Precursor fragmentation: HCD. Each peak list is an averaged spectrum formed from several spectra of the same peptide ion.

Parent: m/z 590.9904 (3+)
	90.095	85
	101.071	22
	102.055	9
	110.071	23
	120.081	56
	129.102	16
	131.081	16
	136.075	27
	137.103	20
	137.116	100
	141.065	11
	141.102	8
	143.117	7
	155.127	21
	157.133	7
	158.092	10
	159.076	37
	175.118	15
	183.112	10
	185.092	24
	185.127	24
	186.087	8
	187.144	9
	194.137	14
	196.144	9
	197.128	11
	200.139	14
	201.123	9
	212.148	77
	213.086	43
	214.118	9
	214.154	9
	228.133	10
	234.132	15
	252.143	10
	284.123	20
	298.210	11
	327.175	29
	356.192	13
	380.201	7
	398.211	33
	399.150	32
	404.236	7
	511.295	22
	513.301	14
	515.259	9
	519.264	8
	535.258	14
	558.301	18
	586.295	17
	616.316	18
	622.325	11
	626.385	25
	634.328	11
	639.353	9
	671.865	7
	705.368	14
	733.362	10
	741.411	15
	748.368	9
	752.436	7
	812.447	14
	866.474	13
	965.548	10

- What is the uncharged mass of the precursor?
  It is 1769.949 Da, since (m/z − 1.00728) × 3 gives that value.

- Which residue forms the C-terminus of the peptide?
  Lysine, symbol K.

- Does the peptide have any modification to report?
  Yes. Reportable: a heavy SILAC label on K8 and a heavy SILAC label on K17.

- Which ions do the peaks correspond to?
  155.127 y1, 212.148 y2, 327.175 y3, 398.211 y4, 511.295 y5, 639.353 y6, 752.436 y7, 866.474 y8, 965.548 y9, 159.076 b2, 137.116 y1-H2O, 194.137 y2-H2O, 380.201 y4-H2O, 622.325 y6-NH3, 141.065 b2-H2O, 131.081 a2, 284.123 int PDA, 356.192 int NIQ, 399.150 int PDAD, 535.258 int PDADK(+8), 634.328 int PDADK(+8)V, 101.071 imm(Q)

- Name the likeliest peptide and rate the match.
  {"TGIPDADK(+8)VNIQIADGK(+8)": "99%"}

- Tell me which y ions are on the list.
  y1, y2, y3, y4, y5, y6, y7, y8 and y9.